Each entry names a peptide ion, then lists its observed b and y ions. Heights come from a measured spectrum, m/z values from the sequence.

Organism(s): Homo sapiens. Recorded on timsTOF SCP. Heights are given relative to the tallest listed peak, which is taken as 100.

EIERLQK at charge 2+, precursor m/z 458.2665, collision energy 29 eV
```text
372.177[39] [b3]
388.255[38] [y3]
528.278[49] [b4]
544.357[26] [y4]
641.362[57] [b5]
673.399[100] [y5]
769.420[21] [b6]
786.483[24] [y6]
```

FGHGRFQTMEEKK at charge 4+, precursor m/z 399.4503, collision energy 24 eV
```text
278.143[17] [b5 2+]
332.670[58] [y5 2+]
342.156[33] [b3]
404.250[38] [y3]
415.706[70] [b7 2+]
466.230[41] [b8 2+]
533.293[100] [y4]
555.279[32] [b5]
596.272[43] [b10 2+]
627.319[17] [y10 2+]
664.333[18] [y5]
765.381[24] [y6]
830.406[7] [b7]
931.453[18] [b8]
```

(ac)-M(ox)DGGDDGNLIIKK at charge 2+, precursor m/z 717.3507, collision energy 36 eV
```text
275.208[64] [y2]
388.292[26] [y3]
419.123[61] [b4]
501.376[100] [y4]
534.150[57] [b5]
614.460[32] [y5]
649.177[60] [b6]
728.503[67] [y6]
785.524[52] [y7]
820.241[89] [b8]
900.551[28] [y8]
933.325[43] [b9]
1015.578[33] [y9]
1129.621[34] [y11]
1244.648[52] [y12]
```

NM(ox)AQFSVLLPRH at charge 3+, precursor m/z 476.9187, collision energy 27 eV
```text
262.086[57] [b2]
312.178[43] [y2]
318.203[68] [y5 2+]
409.231[100] [y3]
461.181[48] [b4]
522.315[27] [y4]
548.817[51] [y9 2+]
608.250[37] [b5]
635.399[54] [y5]
695.282[36] [b6]
734.467[51] [y6]
794.350[48] [b7]
821.499[36] [y7]
```

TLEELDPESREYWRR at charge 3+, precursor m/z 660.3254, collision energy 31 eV
```text
215.139[52] [b2]
340.685[58] [y4 2+]
344.182[57] [b3]
473.224[20] [b4]
483.257[36] [y6 2+]
517.299[42] [y3]
526.773[47] [y7 2+]
586.308[24] [b5]
639.821[79] [y9 2+]
697.334[51] [y10 2+]
701.335[26] [b6]
753.876[54] [y11 2+]
809.405[41] [y5]
818.397[47] [y12 2+]
882.919[100] [y13 2+]
1299.606[25] [b11]
```

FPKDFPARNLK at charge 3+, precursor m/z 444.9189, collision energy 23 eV
```text
366.689[7] [b6 2+]
374.240[36] [y3]
530.341[82] [y4]
601.378[26] [y5]
732.372[100] [b6]
803.409[38] [b7]
959.510[76] [b8]
```

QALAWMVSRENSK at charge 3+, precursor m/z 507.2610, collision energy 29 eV
```text
234.145[88] [y2]
475.740[78] [y8 2+]
568.779[68] [y9 2+]
604.298[94] [y10 2+]
633.331[53] [y5]
720.363[100] [y6]
819.432[53] [y7]
950.472[43] [y8]
```

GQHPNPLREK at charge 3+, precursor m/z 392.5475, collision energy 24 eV
```text
321.700[48] [y5 2+]
323.146[60] [b3]
427.248[90] [y7 2+]
432.257[56] [y3]
495.778[76] [y8 2+]
534.242[64] [b5]
545.341[100] [y4]
642.393[52] [y5]
756.436[42] [y6]
853.489[66] [y7]
```

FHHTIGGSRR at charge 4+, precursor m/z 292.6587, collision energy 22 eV
```text
266.651[73] [y5 2+]
285.135[62] [b2]
323.193[80] [y6 2+]
331.220[63] [y2]
373.717[64] [y7 2+]
418.252[86] [y3]
422.194[79] [b3]
442.246[28] [y8 2+]
475.274[100] [y4]
497.254[85] [b9 2+]
532.295[81] [y5]
645.379[39] [y6]
693.347[38] [b6]
746.427[93] [y7]
```